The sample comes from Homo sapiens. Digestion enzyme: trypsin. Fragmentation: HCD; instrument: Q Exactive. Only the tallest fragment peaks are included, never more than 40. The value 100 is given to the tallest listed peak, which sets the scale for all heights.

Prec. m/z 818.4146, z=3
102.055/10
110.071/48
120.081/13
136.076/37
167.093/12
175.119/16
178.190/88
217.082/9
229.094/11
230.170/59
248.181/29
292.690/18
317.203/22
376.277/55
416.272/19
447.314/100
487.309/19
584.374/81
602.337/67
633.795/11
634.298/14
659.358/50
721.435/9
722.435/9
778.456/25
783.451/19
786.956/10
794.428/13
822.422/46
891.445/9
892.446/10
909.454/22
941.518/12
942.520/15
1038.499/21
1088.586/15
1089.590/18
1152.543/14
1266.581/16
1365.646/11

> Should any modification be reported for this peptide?
Yes, modified as follows: a TMT 6/10/11-plex tag on the N-terminus and a TMT 6/10/11-plex tag on K18.

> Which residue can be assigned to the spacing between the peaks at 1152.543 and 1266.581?
The distance between the peaks is 114.038, which fits the residue mass of asparagine (N), 114.043.

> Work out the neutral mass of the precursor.
2452.222 Da; that is (m/z − 1.00728) times 3.

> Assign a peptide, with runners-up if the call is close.
[+229.1629]-SVADGYSENNVFYGHHAK[+229.1629] - 99%

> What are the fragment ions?
| m/z | ion |
|---|---|
| 376.277 | y1 |
| 447.314 | y2 |
| 584.374 | y3 |
| 292.690 | y3++ |
| 721.435 | y4 |
| 778.456 | y5 |
| 941.518 | y6 |
| 1088.586 | y7 |
| 317.203 | b1 |
| 416.272 | b2 |
| 487.309 | b3 |
| 602.337 | b4 |
| 659.358 | b5 |
| 822.422 | b6 |
| 909.454 | b7 |
| 1038.499 | b8 |
| 1152.543 | b9 |
| 1266.581 | b10 |
| 1365.646 | b11 |
| 891.445 | b7-H2O |
| 794.428 | a6 |
| 217.082 | internal SE |
| 229.094 | internal NN |
| 102.055 | immonium E |
| 110.071 | immonium H |
| 120.081 | immonium F |
| 136.076 | immonium Y |
| 230.170 | whole tag |
| 892.446 | b7-H2O isotope |
| 1089.590 | y7 isotope |